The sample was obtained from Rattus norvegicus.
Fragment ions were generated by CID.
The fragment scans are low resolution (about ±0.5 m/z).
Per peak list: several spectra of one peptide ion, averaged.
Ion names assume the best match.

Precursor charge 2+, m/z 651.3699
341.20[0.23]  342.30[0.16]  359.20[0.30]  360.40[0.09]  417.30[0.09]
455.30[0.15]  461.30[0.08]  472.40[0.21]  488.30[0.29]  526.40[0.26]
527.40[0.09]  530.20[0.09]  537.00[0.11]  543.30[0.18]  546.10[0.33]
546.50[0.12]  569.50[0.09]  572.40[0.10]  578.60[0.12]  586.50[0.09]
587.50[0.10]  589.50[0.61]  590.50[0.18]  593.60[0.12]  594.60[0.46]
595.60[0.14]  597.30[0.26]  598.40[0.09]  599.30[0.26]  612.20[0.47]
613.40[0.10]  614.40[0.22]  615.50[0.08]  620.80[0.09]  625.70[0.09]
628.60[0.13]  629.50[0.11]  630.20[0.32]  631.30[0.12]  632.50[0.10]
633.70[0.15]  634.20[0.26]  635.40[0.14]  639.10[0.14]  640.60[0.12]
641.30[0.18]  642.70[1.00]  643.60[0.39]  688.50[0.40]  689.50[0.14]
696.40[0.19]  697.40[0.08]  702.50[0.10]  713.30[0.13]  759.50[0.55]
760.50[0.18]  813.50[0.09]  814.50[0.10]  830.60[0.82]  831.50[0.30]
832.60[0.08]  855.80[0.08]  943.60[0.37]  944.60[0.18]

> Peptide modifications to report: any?
No modifications to list.

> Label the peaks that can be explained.
341.20 is b3-18, 359.20 is b3, 360.40 is b3 13C, 417.30 is y3, 455.30 is b4-17, 472.40 is b4 or y9^2, 488.30 is y4, 526.40 is b5-17, 527.40 is b5-17 13C, 543.30 is b5, 546.10 is y10^2, 572.40 is y5-17, 589.50 is y5, 590.50 is y5 13C, 594.60 is y11^2, 614.40 is b6, 615.50 is b6 13C, 642.70 is p-18^2, 688.50 is y6, 689.50 is y6 13C, 696.40 is b7-17, 697.40 is b7-17 13C, 759.50 is y7, 760.50 is y7 13C, 813.50 is y8-17, 814.50 is b8, 830.60 is y8, 831.50 is y8 13C, 943.60 is y9, 944.60 is y9 13C

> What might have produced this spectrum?
- NPFLAAVTANRK | 0.99

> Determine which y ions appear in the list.
y3, y4, y5, y6, y7, y8, y9, y10 and y11.